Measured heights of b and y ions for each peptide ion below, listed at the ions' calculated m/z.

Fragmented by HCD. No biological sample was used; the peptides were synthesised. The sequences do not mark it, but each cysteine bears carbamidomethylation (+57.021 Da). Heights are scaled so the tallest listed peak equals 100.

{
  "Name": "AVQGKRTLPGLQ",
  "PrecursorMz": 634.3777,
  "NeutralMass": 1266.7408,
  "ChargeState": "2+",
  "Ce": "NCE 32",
  "mass_to_charge": [147.076,171.113,260.160,299.171,317.182,356.193,414.235,427.764,476.290,485.296,504.801,527.319,549.325,561.343,598.859,640.389,741.437,784.468,854.521,912.562,951.573,969.584,1008.595,1097.643,1121.679],
  "int": [100,22,24,11,3,2,96,3,17,3,16,6,32,38,11,7,10,14,95,9,23,49,27,30,35],
  "annotation": ["y1","b2","y2","b3","y3","b4","y4","b8^2","b9^2","y9^2","b10^2","y5","y10^2","b11^2","y11^2","b6","b7","y7","b8","y8","b9","y9","b10","y10","b11"]
}

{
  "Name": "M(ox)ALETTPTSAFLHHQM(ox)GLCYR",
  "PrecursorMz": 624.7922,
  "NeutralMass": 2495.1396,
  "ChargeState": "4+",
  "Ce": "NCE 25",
  "mass_to_charge": [219.080,332.164,493.232,545.922,611.956,645.638,663.302,665.811,679.321,722.335,739.345,760.030,760.355,774.864,818.380,868.903,917.430,1018.477,1019.471],
  "int": [27,14,4,7,100,18,6,13,7,36,30,20,18,21,51,18,62,13,5],
  "annotation": ["b2","b3","y11^3","y13^3","y15^3","y16^3","b6","y10^2","y17^3","y18^3","y11^2","y19^3","b7","y12^2","y13^2","y14^2","y15^2","y17^2","b10"]
}

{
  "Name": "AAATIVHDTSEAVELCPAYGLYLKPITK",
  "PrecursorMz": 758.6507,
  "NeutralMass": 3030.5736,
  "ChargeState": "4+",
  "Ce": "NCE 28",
  "mass_to_charge": [143.081,147.113,214.119,248.160,315.166,428.250,440.730,455.271,458.297,508.615,516.826,546.309,548.767,584.286,586.392,598.358,622.346,633.820,664.378,682.403,698.341,699.476,754.883,762.418,779.405,818.960,862.540,868.784,880.452,883.482,906.479,933.016,940.161,963.840,967.484,968.534,975.624,987.519,1032.645,1096.527,1167.564,1195.708,1266.632,1363.798,1395.675],
  "int": [16,4,7,5,6,4,1,4,20,9,2,3,32,43,6,4,5,11,2,100,16,4,10,73,3,35,7,24,5,44,5,14,3,6,6,8,2,2,10,14,29,4,8,14,5],
  "annotation": ["b2","y1","b3","y2","b4","b5","b9^2","y12^3","y4","y13^3","y9^2","y14^3","b11^2","b12^2","y5","y10^2","y16^3","b13^2","b7","y12^2","b14^2","y6","b15^2","y13^2","b8","y14^2","y7","y23^3","b9","y15^2","y24^3","y16^2","y25^3","y26^3","b10","y17^2","y8","y27^3","y9","b11","b12","y10","b13","y12","b14"]
}

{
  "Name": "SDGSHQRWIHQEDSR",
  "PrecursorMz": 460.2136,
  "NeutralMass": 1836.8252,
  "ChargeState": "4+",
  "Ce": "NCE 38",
  "mass_to_charge": [175.119,203.066,260.088,262.151,377.178,384.673,386.173,409.539,442.715,452.225,477.712,497.911,506.221,526.234,526.922,534.255,535.754,545.929,584.272,612.237,613.805,634.279,677.834,746.364,768.338,771.338,789.880,884.422,1067.502,1070.501],
  "int": [10,12,1,100,14,2,10,1,1,1,2,7,14,1,3,2,1,6,2,1,5,29,10,4,1,17,1,2,1,1],
  "annotation": ["y1","b2","b3","y2","y3","b7^2","y6^2","y9^3","y7^2","y10^3","b8^2","y11^3","y4","b13^3","y12^3","b9^2","y8^2","y13^3","y14^3","b6","y9^2","y5","y10^2","y11^2","b7","y6","y12^2","y7","b9","y8"]
}

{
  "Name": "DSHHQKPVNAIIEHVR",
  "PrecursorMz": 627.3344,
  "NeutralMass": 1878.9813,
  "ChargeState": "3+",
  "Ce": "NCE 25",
  "mass_to_charge": [175.119,203.066,340.125,411.246,465.233,477.184,522.255,540.289,557.773,574.333,614.315,638.380,653.373,670.857,702.410,733.338,766.457,770.939,837.494,951.537],
  "int": [42,11,24,22,41,25,30,38,75,33,94,25,100,20,23,21,33,79,25,28],
  "annotation": ["y1","b2","b3","y3","b8^2","b4","b9^2","y4","b10^2","y10^2","b11^2","y11^2","y5","b12^2","y12^2","b6","y6","y13^2","y7","y8"]
}

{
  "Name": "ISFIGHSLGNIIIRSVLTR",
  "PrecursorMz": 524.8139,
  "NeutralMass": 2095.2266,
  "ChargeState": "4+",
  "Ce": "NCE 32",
  "mass_to_charge": [175.119,201.123,526.986,545.993,583.688,592.877,621.388,632.711,661.721,677.930,721.446,789.976,818.486,875.028],
  "int": [16,20,25,45,38,11,42,48,98,26,100,21,91,17],
  "annotation": ["y1","b2","y14^3","y15^3","y16^3","y10^2","y11^2","y17^3","y18^3","y12^2","y13^2","y14^2","y15^2","y16^2"]
}

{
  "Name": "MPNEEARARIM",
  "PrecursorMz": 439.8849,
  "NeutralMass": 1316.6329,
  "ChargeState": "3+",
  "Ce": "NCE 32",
  "mass_to_charge": [150.058,263.142,359.213,423.734,488.256,490.281,545.277,584.798,593.803],
  "int": [1,1,10,4,8,3,44,2,100],
  "annotation": ["y1","y2","y6^2","y7^2","y8^2","y4","y9^2","b10^2","y10^2"]
}

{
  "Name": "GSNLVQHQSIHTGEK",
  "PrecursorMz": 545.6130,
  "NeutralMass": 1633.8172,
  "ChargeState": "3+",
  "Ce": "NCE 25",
  "mass_to_charge": [145.061,147.113,259.104,286.145,333.177,372.188,386.203,434.225,450.233,471.256,476.236,518.762,571.283,582.791,599.315,601.307,632.326,680.342,684.367,688.868,736.374,744.863,745.889,771.400,899.458,951.464,1036.517],
  "int": [8,4,16,4,1,13,1,6,2,4,1,23,10,26,1,3,100,1,2,45,4,9,54,5,4,1,3],
  "annotation": ["b2","y1","b3","y5^2","y3","b4","y7^2","y4","y8^2","b5","b9^2","y9^2","y5","y10^2","b6","b11^2","y11^2","b13^2","y6","y12^2","b7","b14^2","y13^2","y7","y8","b9","y9"]
}

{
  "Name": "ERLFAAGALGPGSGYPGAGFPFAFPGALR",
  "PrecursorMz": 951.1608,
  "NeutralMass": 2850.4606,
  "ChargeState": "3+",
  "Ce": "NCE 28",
  "mass_to_charge": [175.119,257.161,286.151,288.203,399.235,416.262,465.264,488.274,493.775,513.314,542.301,546.303,561.808,570.812,617.341,642.838,660.383,688.378,702.875,724.370,731.420,772.896,784.406,816.436,836.926,856.433,865.436,878.488,929.520,933.470,938.971,961.981,975.541,986.542,1122.609,1140.616,1179.631,1227.648,1250.668,1284.670,1307.690,1404.742,1447.733,1567.806,1624.827,1711.859,1729.866,1876.934],
  "int": [5,1,1,1,1,2,1,16,1,29,1,3,3,1,5,2,14,6,30,2,14,1,3,14,1,1,2,10,24,4,1,3,100,23,7,3,19,3,4,13,7,48,36,1,1,1,2,4],
  "annotation": ["y1","y5^2","b2","y2","b3","y4","b9^2","y9^2","b10^2","y5","b11^2","b4","y10^2","b12^2","b5","b14^2","y6","b6","y14^2","b15^2","y7","b16^2","y15^2","b8","b18^2","y17^2","b19^2","y8","b9","y19^2","b20^2","y20^2","y9","b10","y10","b12","y11","b13","y12","b14","y13","y14","b15","y15","y16","y17","b19","b20"]
}

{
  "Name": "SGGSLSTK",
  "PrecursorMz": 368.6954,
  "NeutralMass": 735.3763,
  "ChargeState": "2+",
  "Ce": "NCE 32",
  "mass_to_charge": [145.061,147.113,202.082,248.160,335.193,448.277,535.309,592.330,649.352],
  "int": [94,51,27,60,100,33,31,80,91],
  "annotation": ["b2","y1","b3","y2","y3","y4","y5","y6","y7"]
}

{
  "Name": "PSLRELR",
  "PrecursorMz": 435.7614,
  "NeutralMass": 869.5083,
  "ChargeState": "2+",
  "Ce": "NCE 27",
  "mass_to_charge": [175.119,185.092,288.203,343.719,387.235,417.246,454.277,573.347,583.320,696.404],
  "int": [35,5,100,5,8,5,8,2,81,20],
  "annotation": ["y1","b2","y2","y5^2","y6^2","y3","b4","y4","b5","b6"]
}

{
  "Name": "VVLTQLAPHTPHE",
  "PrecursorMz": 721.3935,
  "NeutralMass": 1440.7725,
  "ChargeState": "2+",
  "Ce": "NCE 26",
  "mass_to_charge": [148.060,199.144,285.119,312.228,382.172,413.276,451.230,483.220,515.259,541.334,565.783,620.279,622.325,647.867,654.419,671.859,717.331,725.456,788.369,822.508,901.453,959.567,1029.511,1060.615,1130.559,1243.643],
  "int": [1,42,8,18,31,12,1,11,5,14,28,10,49,9,14,8,100,15,53,1,35,4,17,8,28,18],
  "annotation": ["y1","b2","y2","b3","y3","b4","y8^2","y4","y9^2","b5","y10^2","y5","y11^2","b12^2","b6","y12^2","y6","b7","y7","b8","y8","b9","y9","b10","y10","y11"]
}